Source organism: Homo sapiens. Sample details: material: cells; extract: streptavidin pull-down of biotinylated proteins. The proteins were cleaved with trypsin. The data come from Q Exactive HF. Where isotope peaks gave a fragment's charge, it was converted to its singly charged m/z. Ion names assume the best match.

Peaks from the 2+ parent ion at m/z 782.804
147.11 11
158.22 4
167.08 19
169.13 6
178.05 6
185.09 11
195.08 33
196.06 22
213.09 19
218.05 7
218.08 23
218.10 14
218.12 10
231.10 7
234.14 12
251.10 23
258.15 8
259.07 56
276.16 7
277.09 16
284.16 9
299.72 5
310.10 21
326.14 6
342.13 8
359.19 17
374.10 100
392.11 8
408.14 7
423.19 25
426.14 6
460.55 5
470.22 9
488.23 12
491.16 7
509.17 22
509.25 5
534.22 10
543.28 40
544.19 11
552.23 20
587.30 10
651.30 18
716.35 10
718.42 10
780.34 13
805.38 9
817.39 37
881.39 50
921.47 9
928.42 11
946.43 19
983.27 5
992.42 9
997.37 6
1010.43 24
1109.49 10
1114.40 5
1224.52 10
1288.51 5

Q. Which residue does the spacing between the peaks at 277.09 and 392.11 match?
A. The two peaks differ by 115.02; this matches aspartate (D), residue mass 115.03.

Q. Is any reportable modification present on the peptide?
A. Yes - oxidation on M2 and oxidation on M10.

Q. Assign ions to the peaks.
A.
147.11: y1 +K
276.16: y2 +E
423.19: y3 +M(+15.99)
552.23: y4 +E
651.30: y5 +V
780.34: y6 +E
881.39: y7 +T
1010.43: y8 +E
1288.51: y10 +DY
277.09: b2 +EM(+15.99)
392.11: b3 +D
258.15: y2-H2O
359.19: y3-CH4SO
488.23: y4-CH4SO
534.22: y4-H2O
587.30: y5-CH4SO
716.35: y6-CH4SO
817.39: y7-CH4SO
992.42: y8-H2O
1109.49: y9-CH4SO
1224.52: y10-CH4SO
213.09: b2-CH4SO
259.07: b2-H2O
374.10: b3-H2O
231.10: internal-ET
408.14: internal-DYE

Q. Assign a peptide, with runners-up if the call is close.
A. EM(+15.99)DYETEVEM(+15.99)EK (prob. 0.99)

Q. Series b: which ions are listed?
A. b2 and b3.